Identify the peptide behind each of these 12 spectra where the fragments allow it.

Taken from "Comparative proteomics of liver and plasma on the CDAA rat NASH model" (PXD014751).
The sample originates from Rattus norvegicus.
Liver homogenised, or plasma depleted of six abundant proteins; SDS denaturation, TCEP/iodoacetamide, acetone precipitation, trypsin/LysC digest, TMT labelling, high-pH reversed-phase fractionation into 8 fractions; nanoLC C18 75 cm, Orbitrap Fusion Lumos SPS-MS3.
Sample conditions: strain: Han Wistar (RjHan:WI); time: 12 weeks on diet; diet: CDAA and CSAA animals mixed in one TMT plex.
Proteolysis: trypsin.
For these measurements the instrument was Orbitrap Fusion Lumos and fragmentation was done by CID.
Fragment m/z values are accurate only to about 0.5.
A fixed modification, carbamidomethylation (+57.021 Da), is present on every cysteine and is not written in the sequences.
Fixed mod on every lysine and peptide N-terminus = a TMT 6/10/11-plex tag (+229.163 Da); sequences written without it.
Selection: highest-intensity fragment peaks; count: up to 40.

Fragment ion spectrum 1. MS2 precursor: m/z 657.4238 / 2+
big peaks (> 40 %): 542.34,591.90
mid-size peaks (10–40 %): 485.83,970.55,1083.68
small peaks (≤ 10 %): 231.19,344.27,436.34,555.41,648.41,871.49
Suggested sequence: LLGNMIVIVL, probable
Molecular formula: C59[13C]4H113N12[15N]O14S
Share of listed intensity explained: 18%
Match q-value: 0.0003
Cleavage: one end was not made by the enzyme
Order not shown by the fragments: L1-I6, V9-L10
Assigned peaks:
  231.19 y2
  344.27 y3
  871.49 b6
  970.55 b7
  1083.68 b8
  648.41 prec-H2O 2+

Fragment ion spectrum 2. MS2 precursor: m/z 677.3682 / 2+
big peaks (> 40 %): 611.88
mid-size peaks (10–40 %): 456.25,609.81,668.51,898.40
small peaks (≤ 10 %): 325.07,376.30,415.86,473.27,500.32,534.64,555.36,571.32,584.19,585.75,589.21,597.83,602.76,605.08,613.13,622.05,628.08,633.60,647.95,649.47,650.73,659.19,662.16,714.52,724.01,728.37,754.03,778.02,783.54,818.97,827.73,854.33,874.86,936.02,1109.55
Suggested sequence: VGNPWDPNIL, confident
Molecular formula: C60[13C]4H97N14[15N]O17
Share of listed intensity explained: 24%
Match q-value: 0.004
Species: Rattus norvegicus
Cleavage: one end was not made by the enzyme
Order not shown by the fragments: V1-N3, P4-W5, P7-N8
Assigned peaks:
  456.25 y4
  571.32 y5
  500.32 b3
  783.54 b5
  898.40 b6
  1109.55 b8
  668.51 prec-H2O 2+

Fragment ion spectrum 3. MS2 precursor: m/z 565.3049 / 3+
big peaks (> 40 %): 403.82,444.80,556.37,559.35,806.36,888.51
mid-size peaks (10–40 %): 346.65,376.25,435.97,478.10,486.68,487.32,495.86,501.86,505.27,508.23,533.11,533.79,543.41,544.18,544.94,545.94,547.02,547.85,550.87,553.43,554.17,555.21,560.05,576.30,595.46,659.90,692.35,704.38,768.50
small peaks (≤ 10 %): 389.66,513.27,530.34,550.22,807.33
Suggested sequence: HSTHNPSQAEK, confident
Molecular formula: C66[13C]8H118N20[15N]2O23
Share of listed intensity explained: 58%
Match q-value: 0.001
Species: Rattus norvegicus
Cleavage: one end was not made by the enzyme
Order not shown by the fragments: H1-H4, P6-S7
Assigned peaks:
  376.25 y1
  505.27 y2
  576.30 y3
  704.38 y4
  888.51 y6
  444.80 y6 2+
  501.86 y7 2+
  692.35 b4
  346.65 b4 2+
  806.36 b5
  403.82 b5 2+
  495.86 b7 2+
  595.46 b9 2+
  659.90 b10 2+
  486.68 b7-H2O 2+
  550.87 b8-H2O 2+
  487.32 y2-H2O or b7-NH3 2+
  807.33 b5 iso1

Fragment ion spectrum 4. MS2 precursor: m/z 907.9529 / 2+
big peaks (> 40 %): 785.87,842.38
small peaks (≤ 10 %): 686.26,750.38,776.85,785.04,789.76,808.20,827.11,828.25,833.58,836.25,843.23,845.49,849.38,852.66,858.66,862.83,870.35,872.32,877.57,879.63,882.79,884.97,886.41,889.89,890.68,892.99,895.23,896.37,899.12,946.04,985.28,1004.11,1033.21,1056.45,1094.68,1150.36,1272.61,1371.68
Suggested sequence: TMADSSYASEVQAIL, probable
Molecular formula: C75[13C]4H128N17[15N]O28S
Share of listed intensity explained: 5%
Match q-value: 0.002
Species: Rattus norvegicus
Cleavage: one end was not made by the enzyme
Order not shown by the fragments: T1-A8, S9-E10, Q12-L15
Assigned peaks:
  1056.45 b8
  1272.61 b10
  1371.68 b11

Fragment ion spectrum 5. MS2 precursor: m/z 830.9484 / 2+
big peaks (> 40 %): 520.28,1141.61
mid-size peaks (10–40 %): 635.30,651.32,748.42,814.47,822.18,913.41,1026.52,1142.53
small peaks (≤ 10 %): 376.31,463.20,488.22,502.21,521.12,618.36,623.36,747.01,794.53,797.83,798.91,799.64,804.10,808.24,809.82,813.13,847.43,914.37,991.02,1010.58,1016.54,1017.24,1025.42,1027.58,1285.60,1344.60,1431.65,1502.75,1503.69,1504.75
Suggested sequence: SGNYYVIN[+0.9840]GSK, confident
Molecular formula: C69[13C]8H119N15[15N]2O23
Share of listed intensity explained: 85%
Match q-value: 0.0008
Species: Rattus norvegicus
Order not shown by the fragments: G2-N3
Assigned peaks:
  376.31 y1
  463.20 y2
  520.28 y3
  635.30 y4
  748.42 y5
  847.43 y6
  1010.58 y7
  1344.60 y10
  488.22 b3
  651.32 b4
  814.47 b5
  913.41 b6
  1026.52 b7
  1141.61 b8
  1285.60 b10
  502.21 y3-H2O
  618.36 y4-NH3
  623.36 a4
  822.18 prec-H2O 2+
  521.12 y3 iso1
  914.37 b6 iso1
  1027.58 b7 iso1
  1142.53 b8 iso1

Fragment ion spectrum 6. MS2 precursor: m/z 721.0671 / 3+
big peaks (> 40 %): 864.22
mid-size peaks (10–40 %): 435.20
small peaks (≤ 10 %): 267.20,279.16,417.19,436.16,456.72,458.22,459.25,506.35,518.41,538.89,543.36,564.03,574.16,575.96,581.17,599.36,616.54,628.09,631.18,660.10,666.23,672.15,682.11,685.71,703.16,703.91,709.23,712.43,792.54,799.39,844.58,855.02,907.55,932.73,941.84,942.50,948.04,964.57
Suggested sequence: EIQQALVDAGDKPATF, confident
Molecular formula: C91[13C]8H159N21[15N]2O30
Share of listed intensity explained: 62%
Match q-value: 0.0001
Species: Rattus norvegicus
Cleavage: one end was not made by the enzyme
Order not shown by the fragments: E1-D8, D11-K12, P13-A14, T15-F16
Assigned peaks:
  435.20 y4
  964.57 y7
  564.03 b8 2+
  599.36 b9 2+
  628.09 b10 2+
  864.22 b12 2+
  948.04 b14 2+
  417.19 y4-H2O
  436.16 y4 iso1

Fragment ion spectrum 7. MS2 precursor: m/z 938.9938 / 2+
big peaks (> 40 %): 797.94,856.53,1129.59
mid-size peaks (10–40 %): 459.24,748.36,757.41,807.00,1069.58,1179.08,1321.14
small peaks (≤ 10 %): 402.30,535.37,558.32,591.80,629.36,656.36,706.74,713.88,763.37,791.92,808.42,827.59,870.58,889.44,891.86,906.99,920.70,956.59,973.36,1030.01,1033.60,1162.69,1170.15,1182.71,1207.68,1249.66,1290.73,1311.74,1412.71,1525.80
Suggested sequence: NLNEQQILEDSVVF, probable
Molecular formula: C80[13C]4H134N19[15N]O28
Share of listed intensity explained: 5%
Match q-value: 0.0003
Species: Rattus norvegicus
Cleavage: one end was not made by the enzyme
Order not shown by the fragments: N1-Q6, D10-F14
Assigned peaks:
  808.42 y7
  956.59 b6
  1069.58 b7
  1182.71 b8
  1311.74 b9

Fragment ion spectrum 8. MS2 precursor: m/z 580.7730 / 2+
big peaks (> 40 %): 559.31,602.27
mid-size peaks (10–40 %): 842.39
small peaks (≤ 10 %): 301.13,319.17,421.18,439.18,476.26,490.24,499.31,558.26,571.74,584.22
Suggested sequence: DVDPGEHY, likely
Assigned peaks:
  319.17 y2
  602.27 y5
  559.31 b3
  842.39 b6
  490.24 b7 2+
  301.13 y2-H2O
  584.22 y5-H2O
  571.74 prec-H2O 2+

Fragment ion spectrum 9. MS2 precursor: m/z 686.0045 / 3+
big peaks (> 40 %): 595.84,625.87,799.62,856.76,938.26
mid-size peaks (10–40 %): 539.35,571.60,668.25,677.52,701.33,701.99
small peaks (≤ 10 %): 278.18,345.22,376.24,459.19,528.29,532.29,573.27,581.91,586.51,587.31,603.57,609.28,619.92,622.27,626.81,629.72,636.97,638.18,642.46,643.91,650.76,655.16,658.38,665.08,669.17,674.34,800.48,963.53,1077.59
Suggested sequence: FVDGLMIHSGDPVNYY, probable
Molecular formula: C92[13C]4H139N20[15N]O27S
Share of listed intensity explained: 46%
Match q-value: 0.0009
Cleavage: one end was not made by the enzyme
Order not shown by the fragments: F1-H8, S9-G10, P12-V13
Assigned peaks:
  345.22 y2
  459.19 y3
  655.16 y5
  571.60 b8 2+
  643.91 b10 2+
  701.33 b11 2+
  799.62 b13 2+
  856.76 b14 2+
  938.26 b15 2+
  573.27 b3-H2O

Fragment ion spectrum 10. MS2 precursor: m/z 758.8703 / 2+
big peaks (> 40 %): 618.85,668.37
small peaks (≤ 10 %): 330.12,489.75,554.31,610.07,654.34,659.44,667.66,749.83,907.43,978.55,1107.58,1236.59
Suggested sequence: FQSTDVAEEVY, probable
Molecular formula: C65[13C]4H102N13[15N]O24
Share of listed intensity explained: 9%
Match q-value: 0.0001
Species: Rattus norvegicus
Cleavage: one end was not made by the enzyme
Order not shown by the fragments: F1-A7, V10-Y11
Assigned peaks:
  978.55 b7
  1107.58 b8
  1236.59 b9
  749.83 prec-H2O 2+

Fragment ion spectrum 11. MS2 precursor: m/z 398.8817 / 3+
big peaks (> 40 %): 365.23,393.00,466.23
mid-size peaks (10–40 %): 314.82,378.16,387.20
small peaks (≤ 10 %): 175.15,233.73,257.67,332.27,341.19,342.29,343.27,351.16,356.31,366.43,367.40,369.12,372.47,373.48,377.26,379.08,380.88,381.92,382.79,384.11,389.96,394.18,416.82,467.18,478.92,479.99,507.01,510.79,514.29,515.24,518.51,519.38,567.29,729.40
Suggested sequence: FHNTPGHR, confident
Molecular formula: C50[13C]4H80N17[15N]O13
Share of listed intensity explained: 70%
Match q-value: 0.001
Species: Rattus norvegicus
Cleavage: one end was not made by the enzyme
Order not shown by the fragments: P5-H7
Assigned peaks:
  175.15 y1
  466.23 y4
  233.73 y4 2+
  567.29 y5
  341.19 y6 2+
  377.26 b1
  514.29 b2
  257.67 b2 2+
  314.82 b3 2+
  729.40 b4
  365.23 b4 2+
  510.79 b7 2+
  351.16 y3-H2O
  356.31 b4-H2O 2+
  393.00 prec-H2O 3+
  467.18 y4 iso1
  515.24 b2 iso1

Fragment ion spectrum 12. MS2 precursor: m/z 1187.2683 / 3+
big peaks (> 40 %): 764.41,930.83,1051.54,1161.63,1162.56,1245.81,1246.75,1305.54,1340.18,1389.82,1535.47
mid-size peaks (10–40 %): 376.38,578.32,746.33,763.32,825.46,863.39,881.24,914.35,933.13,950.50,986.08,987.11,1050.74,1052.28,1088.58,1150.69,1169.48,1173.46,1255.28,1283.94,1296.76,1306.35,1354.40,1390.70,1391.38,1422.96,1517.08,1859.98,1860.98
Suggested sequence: VLDVACGTGVDSIMLVEEGFSVTSVDASDK isolated at M+1, probable
Molecular formula: C147[13C]8H254N34[15N]2O54S2
Share of listed intensity explained: 50%
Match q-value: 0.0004
Species: Rattus norvegicus
Order not shown by the fragments: V1-L15, E17-F20, D26-A27, S28-D29
Assigned peaks:
  376.38 y1
  578.32 y3
  764.41 y5
  863.39 y6
  950.50 y7
  1051.54 y8
  1150.69 y9
  881.24 b15 2+
  1859.98 b16
  930.83 b16 2+
  1161.63 b20 2+
  1305.54 b23 2+
  746.33 y5-H2O
  986.08 b17-H2O 2+
  1050.74 b18-H2O 2+
  1245.81 b22-H2O 2+